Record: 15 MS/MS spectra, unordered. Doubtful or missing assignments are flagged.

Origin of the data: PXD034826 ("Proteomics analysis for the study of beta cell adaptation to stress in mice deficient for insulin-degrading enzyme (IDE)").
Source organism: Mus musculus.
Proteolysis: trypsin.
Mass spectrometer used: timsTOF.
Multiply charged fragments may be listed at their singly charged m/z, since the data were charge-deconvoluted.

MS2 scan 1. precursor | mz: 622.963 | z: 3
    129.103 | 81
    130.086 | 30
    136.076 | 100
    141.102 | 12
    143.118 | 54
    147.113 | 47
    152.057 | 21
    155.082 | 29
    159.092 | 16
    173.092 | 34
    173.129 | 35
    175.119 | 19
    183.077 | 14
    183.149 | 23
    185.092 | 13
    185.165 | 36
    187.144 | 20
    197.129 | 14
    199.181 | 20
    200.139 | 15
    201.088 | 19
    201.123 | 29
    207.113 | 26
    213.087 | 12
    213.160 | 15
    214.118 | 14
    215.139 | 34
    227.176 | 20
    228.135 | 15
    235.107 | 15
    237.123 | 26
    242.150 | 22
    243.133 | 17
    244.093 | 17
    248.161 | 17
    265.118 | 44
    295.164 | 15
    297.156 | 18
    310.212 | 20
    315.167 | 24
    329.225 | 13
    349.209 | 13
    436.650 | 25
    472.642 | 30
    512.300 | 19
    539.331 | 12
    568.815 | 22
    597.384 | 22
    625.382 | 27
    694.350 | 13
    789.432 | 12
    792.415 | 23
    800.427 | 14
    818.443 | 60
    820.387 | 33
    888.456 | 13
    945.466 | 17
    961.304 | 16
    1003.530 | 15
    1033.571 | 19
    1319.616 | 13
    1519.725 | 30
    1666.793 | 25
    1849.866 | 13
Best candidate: EAFSLFDKDGDGTITTK with a sodium ion in place of a proton (+21.982 Da); the site is not settled
Conf.: 40%
Next best: none
Measured neutral mass: 1865.867 Da
Peak labels:
- 147.113: y1
- 248.161: y2
- 349.209: y3
- 792.415: y8
- 1319.616: y12
- 1519.725: y14
- 1666.793: y15
- 201.088: b2
- 129.103: y1-H2O
- 130.086: y1-NH3
- 183.077: b2-H2O
- 173.092: a2

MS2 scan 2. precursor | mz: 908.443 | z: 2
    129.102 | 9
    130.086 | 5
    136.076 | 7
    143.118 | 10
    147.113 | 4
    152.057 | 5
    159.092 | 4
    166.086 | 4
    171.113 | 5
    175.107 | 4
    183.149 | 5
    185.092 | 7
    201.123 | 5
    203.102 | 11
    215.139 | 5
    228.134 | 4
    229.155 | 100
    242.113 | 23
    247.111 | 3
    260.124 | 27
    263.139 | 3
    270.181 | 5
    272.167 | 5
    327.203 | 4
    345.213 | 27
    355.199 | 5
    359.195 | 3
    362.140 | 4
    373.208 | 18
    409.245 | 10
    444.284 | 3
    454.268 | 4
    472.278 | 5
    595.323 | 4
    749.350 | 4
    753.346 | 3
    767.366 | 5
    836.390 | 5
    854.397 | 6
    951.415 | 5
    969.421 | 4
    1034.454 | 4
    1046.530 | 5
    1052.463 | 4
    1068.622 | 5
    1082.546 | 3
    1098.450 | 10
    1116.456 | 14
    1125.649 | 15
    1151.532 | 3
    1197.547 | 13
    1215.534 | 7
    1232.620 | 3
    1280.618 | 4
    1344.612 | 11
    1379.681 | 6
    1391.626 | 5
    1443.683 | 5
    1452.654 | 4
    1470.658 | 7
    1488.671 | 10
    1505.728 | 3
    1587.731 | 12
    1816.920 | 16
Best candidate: TTGIVM(+15.99)DSGDGVTHTVPI
Conf.: 90%
Next best: none
Intensity explained: 60%; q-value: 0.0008; Measured neutral mass: 1814.871 Da
Peak labels:
- 229.155: y2
- 1082.546: y11
- 1344.612: y13
- 1443.683: y14
- 203.102: b2
- 260.124: b3
- 373.208: b4
- 472.278: b5
- 1488.671: b15
- 1587.731: b16
- 1280.618: y13-CH4SO
- 1379.681: y14-CH4SO
- 185.092: b2-H2O
- 242.113: b3-H2O
- 355.199: b4-H2O
- 454.268: b5-H2O
- 1470.658: b15-H2O
- 175.107: a2
- 345.213: a4
- 444.284: a5
- 143.118: internal GI-CO
- 171.113: internal GI
- 201.123: internal VT
- 247.111: internal VM(+15.99)
- 270.181: internal GIV
- 362.140: internal VM(+15.99)D

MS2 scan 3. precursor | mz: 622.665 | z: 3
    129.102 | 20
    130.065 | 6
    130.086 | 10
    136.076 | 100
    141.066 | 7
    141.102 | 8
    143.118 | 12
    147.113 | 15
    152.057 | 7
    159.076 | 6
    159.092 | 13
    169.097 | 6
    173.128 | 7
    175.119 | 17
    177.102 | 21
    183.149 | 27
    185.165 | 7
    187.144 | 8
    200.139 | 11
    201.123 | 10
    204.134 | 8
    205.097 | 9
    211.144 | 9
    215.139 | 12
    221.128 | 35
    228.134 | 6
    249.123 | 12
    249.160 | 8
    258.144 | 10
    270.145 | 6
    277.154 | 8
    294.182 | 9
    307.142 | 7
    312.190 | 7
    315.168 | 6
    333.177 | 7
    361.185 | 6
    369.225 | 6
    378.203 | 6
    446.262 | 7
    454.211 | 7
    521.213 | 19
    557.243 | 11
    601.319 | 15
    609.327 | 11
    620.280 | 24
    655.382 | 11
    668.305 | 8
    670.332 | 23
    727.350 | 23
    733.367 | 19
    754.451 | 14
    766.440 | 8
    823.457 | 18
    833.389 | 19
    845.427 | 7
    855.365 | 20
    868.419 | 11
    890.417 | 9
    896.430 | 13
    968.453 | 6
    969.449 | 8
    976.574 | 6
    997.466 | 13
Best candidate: (+57.02)-HSQFIGYPITLYLEK
Conf.: 35%
Next best: HSQFIGYPITLYLE(+57.02)K, probability 25%; H(+57.02)SQFIGYPITLYLEK, probability 10%
Measured neutral mass: 1864.973 Da
Peak labels, taking the likeliest candidate:
- 147.113: y1
- 766.440: y6
- 976.574: y8
- 655.382: y11++
- 557.243: b4
- 670.332: b5
- 727.350: b6
- 890.417: b7
- 129.102: y1-H2O
- 130.086: y1-NH3
- 258.144: y2-H2O
- 969.449: b8-H2O
- 294.182: internal PIT-H2O
- 312.190: internal PIT
- 378.203: internal TLY
- 136.076: Imm-Y

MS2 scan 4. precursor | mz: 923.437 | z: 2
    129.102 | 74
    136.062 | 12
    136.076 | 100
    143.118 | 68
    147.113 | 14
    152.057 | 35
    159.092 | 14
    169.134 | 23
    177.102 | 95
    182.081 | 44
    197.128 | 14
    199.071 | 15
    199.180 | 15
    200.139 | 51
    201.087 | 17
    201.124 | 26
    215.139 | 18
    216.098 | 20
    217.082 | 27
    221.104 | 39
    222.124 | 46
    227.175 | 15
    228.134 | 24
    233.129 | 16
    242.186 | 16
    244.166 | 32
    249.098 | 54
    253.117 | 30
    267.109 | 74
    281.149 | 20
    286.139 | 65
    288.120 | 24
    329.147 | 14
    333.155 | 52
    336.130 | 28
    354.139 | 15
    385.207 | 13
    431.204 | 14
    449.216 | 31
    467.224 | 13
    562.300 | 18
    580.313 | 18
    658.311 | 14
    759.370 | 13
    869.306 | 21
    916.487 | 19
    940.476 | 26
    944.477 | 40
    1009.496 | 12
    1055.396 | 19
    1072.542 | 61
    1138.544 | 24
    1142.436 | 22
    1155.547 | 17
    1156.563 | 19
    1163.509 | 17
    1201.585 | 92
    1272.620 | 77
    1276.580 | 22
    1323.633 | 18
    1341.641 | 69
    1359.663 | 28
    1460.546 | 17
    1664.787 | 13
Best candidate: (+57.02)-AVGDGILC(+57.02)NTYIDSYK
Conf.: 25%
Next best: SEAEAARRAAEEAEEAR, probability 5%; AVGD(+57.02)GILC(+57.02)NTYIDSYK, probability 5%
Measured neutral mass: 1844.859 Da
Peak labels, taking the likeliest candidate:
- 147.113: y1
- 1163.509: y9
- 1276.580: y10
- 228.134: b2
- 129.102: y1-H2O
- 200.139: a2
- 136.076: Imm-Y

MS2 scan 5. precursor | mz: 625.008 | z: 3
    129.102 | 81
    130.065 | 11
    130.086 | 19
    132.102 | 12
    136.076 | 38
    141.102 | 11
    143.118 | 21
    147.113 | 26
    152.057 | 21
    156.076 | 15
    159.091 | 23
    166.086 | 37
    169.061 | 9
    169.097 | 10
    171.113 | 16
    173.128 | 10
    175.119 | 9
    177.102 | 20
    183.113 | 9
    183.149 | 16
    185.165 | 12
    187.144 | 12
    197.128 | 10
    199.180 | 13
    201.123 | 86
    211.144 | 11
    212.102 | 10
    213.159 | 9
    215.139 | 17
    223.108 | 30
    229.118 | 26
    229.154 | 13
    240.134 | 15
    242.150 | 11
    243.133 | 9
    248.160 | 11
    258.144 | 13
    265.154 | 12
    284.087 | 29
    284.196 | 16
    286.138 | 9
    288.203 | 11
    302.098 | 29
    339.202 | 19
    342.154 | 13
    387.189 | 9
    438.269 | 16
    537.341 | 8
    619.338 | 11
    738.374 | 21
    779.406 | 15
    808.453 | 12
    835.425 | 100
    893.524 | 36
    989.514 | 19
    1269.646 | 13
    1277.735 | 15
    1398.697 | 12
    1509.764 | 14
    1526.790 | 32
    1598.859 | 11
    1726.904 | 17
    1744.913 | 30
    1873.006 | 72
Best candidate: no confident match
Measured neutral mass: 1872.002 Da

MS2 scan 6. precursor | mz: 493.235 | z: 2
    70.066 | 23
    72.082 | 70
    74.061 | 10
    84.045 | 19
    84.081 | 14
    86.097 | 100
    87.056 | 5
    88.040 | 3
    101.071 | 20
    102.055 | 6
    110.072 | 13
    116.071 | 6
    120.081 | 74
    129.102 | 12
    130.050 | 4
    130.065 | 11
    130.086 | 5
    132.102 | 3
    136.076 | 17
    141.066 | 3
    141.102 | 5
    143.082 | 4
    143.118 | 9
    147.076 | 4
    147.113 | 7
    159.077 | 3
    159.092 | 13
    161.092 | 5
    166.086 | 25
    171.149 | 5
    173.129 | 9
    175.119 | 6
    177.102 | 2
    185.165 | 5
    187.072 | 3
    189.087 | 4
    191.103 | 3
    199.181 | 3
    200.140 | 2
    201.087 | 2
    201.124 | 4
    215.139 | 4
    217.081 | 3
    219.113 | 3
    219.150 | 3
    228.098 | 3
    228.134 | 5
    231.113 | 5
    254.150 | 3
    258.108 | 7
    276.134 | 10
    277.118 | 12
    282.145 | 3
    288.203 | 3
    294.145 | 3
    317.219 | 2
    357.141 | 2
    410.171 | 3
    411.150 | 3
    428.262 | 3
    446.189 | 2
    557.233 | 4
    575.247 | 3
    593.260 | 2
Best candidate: STGEAFVQF
Conf.: 80%
Next best: none
Measured neutral mass: 984.455 Da
Peak labels:
- 166.086: y1
- 294.145: y2
- 189.087: b2
- 446.189: b5
- 593.260: b6
- 276.134: y2-H2O
- 277.118: y2-NH3
- 228.098: b3-H2O
- 357.141: b4-H2O
- 575.247: b6-H2O
- 161.092: a2
- 258.108: internal GEA
- 72.082: Imm-V
- 74.061: Imm-T
- 84.045: Imm-E-H2O
- 101.071: Imm-Q
- 102.055: Imm-E
- 120.081: Imm-F

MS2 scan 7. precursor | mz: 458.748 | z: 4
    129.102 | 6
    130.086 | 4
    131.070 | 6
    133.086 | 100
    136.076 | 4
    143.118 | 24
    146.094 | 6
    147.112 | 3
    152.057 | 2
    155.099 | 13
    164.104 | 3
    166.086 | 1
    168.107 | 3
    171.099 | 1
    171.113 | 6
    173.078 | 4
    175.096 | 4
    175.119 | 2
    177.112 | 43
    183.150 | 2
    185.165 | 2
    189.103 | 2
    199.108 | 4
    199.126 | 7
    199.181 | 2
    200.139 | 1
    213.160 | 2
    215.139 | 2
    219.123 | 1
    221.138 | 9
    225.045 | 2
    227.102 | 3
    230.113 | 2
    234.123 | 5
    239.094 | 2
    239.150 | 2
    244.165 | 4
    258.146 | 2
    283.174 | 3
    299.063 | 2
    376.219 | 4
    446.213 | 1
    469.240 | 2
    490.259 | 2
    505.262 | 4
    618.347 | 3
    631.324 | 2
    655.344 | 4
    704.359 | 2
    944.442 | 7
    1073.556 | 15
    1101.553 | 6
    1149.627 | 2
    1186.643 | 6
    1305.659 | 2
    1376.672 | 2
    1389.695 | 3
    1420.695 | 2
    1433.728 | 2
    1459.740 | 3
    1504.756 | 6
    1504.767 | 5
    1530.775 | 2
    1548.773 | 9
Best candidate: not identified
Measured neutral mass: 1830.963 Da

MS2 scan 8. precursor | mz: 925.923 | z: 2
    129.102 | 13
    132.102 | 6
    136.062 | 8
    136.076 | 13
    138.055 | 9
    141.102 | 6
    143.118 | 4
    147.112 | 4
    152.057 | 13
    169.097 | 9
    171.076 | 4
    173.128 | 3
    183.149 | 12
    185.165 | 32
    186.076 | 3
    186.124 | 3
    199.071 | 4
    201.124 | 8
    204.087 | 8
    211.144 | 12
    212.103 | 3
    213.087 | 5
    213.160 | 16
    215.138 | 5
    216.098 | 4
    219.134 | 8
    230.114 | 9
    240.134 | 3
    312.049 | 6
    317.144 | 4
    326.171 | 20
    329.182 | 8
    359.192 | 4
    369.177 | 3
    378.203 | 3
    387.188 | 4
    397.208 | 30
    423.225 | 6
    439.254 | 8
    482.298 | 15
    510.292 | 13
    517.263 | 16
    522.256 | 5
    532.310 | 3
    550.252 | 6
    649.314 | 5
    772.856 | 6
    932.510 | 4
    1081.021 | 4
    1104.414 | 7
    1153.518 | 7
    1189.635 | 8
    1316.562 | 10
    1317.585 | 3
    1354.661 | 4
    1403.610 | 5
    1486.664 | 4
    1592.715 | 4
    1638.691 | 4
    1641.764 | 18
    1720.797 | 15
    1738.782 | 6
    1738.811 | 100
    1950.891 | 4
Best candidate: IVSSNDVGHDEYSTQSL
Conf.: 90%
Next best: none
Intensity explained: 24%; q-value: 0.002; Protein: Spectrin beta chain, non-erythrocytic 1 (Sptbn1, Q62261); Taxon: Mus musculus; Measured neutral mass: 1849.831 Da
Peak labels:
- 132.102: y1
- 219.134: y2
- 1638.691: y15
- 213.160: b2
- 1153.518: b11
- 1316.562: b12
- 1403.610: b13
- 201.124: y2-H2O
- 329.182: y3-H2O
- 517.263: y5-H2O
- 1486.664: b14-H2O
- 185.165: a2
- 317.144: internal STQ
- 136.076: Imm-Y

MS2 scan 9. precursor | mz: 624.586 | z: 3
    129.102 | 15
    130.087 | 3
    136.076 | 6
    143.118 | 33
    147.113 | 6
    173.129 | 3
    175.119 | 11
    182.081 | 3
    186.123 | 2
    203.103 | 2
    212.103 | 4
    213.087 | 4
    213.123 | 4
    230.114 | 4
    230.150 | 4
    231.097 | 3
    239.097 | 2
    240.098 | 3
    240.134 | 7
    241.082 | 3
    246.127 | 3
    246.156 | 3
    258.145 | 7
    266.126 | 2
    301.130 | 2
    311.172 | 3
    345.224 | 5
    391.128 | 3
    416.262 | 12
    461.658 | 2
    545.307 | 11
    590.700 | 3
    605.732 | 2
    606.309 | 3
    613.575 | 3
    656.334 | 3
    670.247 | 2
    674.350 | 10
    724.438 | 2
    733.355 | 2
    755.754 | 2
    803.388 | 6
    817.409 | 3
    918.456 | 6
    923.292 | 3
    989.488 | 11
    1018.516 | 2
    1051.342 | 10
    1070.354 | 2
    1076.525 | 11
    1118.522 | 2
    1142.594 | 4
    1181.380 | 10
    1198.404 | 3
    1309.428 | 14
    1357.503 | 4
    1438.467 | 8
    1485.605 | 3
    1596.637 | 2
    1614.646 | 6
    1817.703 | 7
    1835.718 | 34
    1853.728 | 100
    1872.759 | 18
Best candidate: QEEKEEEEEEEAVAR plus a calcium ion in place of two protons (+37.947 Da), site not determined
Conf.: 90%
Next best: none
Protein: Chromogranin-A (Chga, P26339); Taxon: Mus musculus; Measured neutral mass: 1870.736 Da
Peak labels:
- 175.119: y1
- 246.156: y2
- 345.224: y3
- 416.262: y4
- 545.307: y5
- 674.350: y6
- 803.388: y7
- 1357.503: y11
- 1485.605: y12
- 1614.646: y13
- 1198.404: b9
- 656.334: y6-H2O
- 605.732: y10-H2O++
- 670.247: y11-H2O++
- 1596.637: y13-H2O
- 240.098: b2-H2O
- 241.082: b2-NH3
- 923.292: b7-NH3
- 461.658: b7-H2O++
- 1051.342: b8-H2O
- 1181.380: b9-NH3
- 590.700: b9-H2O++
- 1309.428: b10-H2O
- 1438.467: b11-H2O
- 755.754: b12-NH3++
- 230.114: a2

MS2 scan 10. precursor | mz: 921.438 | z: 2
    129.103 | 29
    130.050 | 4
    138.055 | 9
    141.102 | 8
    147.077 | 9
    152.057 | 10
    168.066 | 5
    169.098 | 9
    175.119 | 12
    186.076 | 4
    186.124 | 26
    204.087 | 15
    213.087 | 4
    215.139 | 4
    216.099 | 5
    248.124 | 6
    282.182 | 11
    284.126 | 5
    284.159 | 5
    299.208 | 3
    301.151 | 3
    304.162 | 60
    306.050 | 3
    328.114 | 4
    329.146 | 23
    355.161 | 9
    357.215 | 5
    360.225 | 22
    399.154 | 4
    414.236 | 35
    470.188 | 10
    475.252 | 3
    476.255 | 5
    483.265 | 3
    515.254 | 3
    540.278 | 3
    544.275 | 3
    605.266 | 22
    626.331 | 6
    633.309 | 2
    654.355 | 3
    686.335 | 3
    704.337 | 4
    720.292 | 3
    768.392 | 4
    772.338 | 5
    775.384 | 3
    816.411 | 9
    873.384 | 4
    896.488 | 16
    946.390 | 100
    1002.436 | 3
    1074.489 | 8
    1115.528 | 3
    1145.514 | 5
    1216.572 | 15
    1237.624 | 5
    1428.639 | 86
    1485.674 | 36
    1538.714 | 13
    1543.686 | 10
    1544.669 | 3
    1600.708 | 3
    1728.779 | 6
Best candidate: (+57.02)-IKDPDAAKPEDWDER
Conf.: 55%
Next best: IK(+57.02)DPDAAKPEDWDER, probability 20%
Measured neutral mass: 1840.861 Da
Peak labels, taking the likeliest candidate:
- 175.119: y1
- 304.162: y2
- 605.266: y4
- 720.292: y5
- 946.390: y7
- 1074.489: y8
- 1145.514: y9
- 1216.572: y10
- 1428.639: y12
- 1543.686: y13
- 772.338: y13++
- 299.208: b2
- 414.236: b3
- 768.392: b7
- 896.488: b8
- 1237.624: b11
- 1538.714: b13
- 282.182: b2-NH3
- 213.087: internal DP
- 284.126: internal PDA
- 328.114: internal DPD
- 355.161: internal PDAA
- 399.154: internal DPDA

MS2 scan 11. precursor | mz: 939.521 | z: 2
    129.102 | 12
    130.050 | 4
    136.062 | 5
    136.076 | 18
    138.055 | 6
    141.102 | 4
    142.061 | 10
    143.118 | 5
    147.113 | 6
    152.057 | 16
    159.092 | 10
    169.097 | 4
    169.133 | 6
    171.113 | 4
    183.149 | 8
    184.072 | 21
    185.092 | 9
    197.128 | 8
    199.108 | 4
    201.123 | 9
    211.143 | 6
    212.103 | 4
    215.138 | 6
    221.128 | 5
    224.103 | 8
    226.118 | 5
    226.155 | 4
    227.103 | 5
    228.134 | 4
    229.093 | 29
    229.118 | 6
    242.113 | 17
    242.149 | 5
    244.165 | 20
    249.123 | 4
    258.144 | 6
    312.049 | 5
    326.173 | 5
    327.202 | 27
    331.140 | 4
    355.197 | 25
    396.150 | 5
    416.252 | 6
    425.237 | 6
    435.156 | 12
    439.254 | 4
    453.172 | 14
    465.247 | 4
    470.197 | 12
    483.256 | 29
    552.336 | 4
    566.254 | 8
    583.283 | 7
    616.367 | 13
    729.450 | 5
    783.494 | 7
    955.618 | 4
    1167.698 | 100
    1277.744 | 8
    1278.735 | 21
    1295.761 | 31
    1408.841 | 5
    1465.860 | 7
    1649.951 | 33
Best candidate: (+57.02)-GNPSGIQPDLLISLTAPK
Conf.: 60%
Next best: none
Measured neutral mass: 1877.027 Da
Peak labels:
- 147.113: y1
- 244.165: y2
- 416.252: y4
- 616.367: y6
- 729.450: y7
- 955.618: y9
- 1167.698: y11
- 1295.761: y12
- 1408.841: y13
- 1465.860: y14
- 1649.951: y16
- 229.093: b2
- 470.197: b5
- 583.283: b6
- 129.102: y1-H2O
- 226.155: y2-H2O
- 1277.744: y12-H2O
- 1278.735: y12-NH3
- 396.150: b4-NH3
- 453.172: b5-NH3
- 566.254: b6-NH3
- 141.102: internal AP-CO
- 143.118: internal GI-CO
- 169.097: internal AP
- 171.113: internal GI
- 185.092: internal PS
- 197.128: internal LT-H2O
- 201.123: internal IS
- 212.103: internal NP
- 215.138: internal LT
- 224.103: internal PSG-H2O
- 226.118: internal QP
- 229.118: internal DL
- 242.113: internal PSG
- 242.149: internal IQ
- 258.144: internal SGI
- 326.173: internal PDL
- 355.197: internal PSGI
- 439.254: internal PDLL
- 483.256: internal PSGIQ
- 552.336: internal PDLLI

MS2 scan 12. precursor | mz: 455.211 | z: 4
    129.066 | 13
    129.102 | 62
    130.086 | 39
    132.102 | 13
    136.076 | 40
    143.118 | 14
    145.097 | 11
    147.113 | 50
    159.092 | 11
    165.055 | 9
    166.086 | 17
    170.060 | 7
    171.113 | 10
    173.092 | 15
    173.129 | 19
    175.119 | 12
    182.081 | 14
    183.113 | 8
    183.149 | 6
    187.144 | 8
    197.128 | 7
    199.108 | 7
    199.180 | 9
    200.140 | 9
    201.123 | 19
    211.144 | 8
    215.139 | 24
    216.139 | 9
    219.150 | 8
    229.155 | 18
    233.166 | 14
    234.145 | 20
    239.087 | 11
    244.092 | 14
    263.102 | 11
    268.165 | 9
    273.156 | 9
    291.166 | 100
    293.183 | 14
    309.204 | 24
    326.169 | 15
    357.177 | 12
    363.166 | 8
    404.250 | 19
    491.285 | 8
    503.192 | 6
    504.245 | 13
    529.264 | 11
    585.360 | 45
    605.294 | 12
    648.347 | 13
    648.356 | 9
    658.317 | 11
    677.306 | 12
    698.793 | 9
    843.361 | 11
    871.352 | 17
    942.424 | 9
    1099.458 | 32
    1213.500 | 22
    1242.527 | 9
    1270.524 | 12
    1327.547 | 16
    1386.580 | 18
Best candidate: GADFLVTEVENGGSLGSK plus a calcium ion in place of two protons (+37.947 Da), site not determined
Conf.: 90%
Next best: none
Protein: Pyruvate kinase PKM (Pkm, P52480); Taxon: Mus musculus; Measured neutral mass: 1816.815 Da
Peak labels:
- 147.113: y1
- 234.145: y2
- 291.166: y3
- 404.250: y4
- 491.285: y5
- 129.066: b2
- 244.092: b3
- 504.245: b5
- 871.352: b8
- 1099.458: b10
- 1213.500: b11
- 1270.524: b12
- 1327.547: b13
- 129.102: y1-H2O
- 130.086: y1-NH3
- 273.156: y3-H2O
- 843.361: a8
- 1242.527: a12

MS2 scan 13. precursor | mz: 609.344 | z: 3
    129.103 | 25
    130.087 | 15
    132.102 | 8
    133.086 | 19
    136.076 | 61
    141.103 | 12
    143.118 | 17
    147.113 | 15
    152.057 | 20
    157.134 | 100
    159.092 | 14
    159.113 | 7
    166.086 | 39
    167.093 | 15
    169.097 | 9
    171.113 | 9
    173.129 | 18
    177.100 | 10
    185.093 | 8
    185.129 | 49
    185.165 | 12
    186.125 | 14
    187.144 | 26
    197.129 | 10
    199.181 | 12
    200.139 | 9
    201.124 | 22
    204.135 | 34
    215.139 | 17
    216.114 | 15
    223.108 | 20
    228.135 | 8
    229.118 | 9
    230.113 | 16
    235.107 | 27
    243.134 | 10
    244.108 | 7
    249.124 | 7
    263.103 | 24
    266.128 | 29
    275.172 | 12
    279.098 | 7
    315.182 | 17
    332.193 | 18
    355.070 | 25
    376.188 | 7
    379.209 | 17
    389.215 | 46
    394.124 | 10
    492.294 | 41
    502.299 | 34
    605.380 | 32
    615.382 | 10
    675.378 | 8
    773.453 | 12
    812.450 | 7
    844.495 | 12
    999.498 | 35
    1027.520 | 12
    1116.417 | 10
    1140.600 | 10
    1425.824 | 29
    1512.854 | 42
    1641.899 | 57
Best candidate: unidentified
Measured neutral mass: 1825.010 Da

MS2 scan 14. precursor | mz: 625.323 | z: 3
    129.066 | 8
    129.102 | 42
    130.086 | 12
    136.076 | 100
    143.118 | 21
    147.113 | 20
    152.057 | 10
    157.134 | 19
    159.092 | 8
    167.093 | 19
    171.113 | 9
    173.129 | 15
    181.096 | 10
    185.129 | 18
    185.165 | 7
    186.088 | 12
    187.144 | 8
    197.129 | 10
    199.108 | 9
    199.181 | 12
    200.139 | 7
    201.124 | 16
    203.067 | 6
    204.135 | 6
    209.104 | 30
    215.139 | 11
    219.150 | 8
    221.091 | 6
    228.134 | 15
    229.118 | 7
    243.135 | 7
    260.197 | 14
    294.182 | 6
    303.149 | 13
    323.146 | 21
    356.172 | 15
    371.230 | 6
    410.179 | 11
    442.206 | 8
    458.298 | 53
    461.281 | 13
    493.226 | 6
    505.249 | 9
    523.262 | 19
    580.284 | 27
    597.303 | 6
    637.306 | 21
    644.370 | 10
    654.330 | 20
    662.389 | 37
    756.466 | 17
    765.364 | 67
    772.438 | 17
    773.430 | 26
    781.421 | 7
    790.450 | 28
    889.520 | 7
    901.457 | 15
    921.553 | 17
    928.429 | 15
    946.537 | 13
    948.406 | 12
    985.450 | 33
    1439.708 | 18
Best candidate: (+57.02)-HQSLGGQYGVQGFPTIK
Conf.: 50%
Next best: H(+57.02)QSLGGQYGVQGFPTIK, probability 20%
Measured neutral mass: 1872.947 Da
Peak labels, taking the likeliest candidate:
- 147.113: y1
- 260.197: y2
- 458.298: y4
- 662.389: y6
- 790.450: y7
- 889.520: y8
- 946.537: y9
- 323.146: b2
- 410.179: b3
- 523.262: b4
- 580.284: b5
- 637.306: b6
- 765.364: b7
- 928.429: b8
- 985.450: b9
- 493.226: b9++
- 129.102: y1-H2O
- 130.086: y1-NH3
- 294.182: y5-H2O++
- 772.438: y7-H2O
- 505.249: b4-H2O
- 167.093: a1
- 143.118: internal LG-CO
- 171.113: internal LG
- 173.129: internal SL-CO
- 181.096: internal PT-H2O
- 186.088: internal GQ
- 187.144: internal TI-CO
- 197.129: internal TI-H2O
- 199.108: internal PT
- 200.139: internal VQ-CO
- 201.124: internal SL
- 215.139: internal TI
- 221.091: internal YG
- 228.134: internal VQ
- 136.076: Imm-Y

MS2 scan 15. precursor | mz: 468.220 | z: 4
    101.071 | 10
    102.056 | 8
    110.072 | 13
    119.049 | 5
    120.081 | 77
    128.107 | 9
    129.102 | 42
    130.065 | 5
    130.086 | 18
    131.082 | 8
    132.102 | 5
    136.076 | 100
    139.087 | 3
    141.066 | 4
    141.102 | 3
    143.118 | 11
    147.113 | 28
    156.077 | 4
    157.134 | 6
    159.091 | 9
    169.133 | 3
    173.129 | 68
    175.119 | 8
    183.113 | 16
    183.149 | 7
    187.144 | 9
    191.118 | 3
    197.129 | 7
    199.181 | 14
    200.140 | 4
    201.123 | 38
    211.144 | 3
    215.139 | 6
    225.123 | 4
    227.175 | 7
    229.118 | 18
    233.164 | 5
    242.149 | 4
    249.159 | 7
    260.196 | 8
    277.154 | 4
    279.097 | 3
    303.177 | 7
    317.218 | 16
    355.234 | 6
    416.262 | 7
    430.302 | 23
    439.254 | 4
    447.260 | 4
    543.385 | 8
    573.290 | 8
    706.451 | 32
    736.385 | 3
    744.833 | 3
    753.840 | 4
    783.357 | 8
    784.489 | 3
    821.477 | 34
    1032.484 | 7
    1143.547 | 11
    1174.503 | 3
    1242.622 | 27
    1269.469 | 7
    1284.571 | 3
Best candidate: SIYGEKFEDENFILK with a calcium ion in place of two protons (+37.947 Da) (unlocalised)
Conf.: 40%
Next best: none
Measured neutral mass: 1868.851 Da
Peak labels:
- 147.113: y1
- 260.196: y2
- 187.144: y3++
- 753.840: y12++
- 201.123: b2
- 129.102: y1-H2O
- 130.086: y1-NH3
- 1174.503: y9-H2O
- 744.833: y12-H2O++
- 183.113: b2-H2O
- 173.129: a2
- 199.181: internal IL-CO
- 227.175: internal IL
- 249.159: internal IY-CO
- 277.154: internal IY
- 102.056: Imm-E
- 120.081: Imm-F
- 136.076: Imm-Y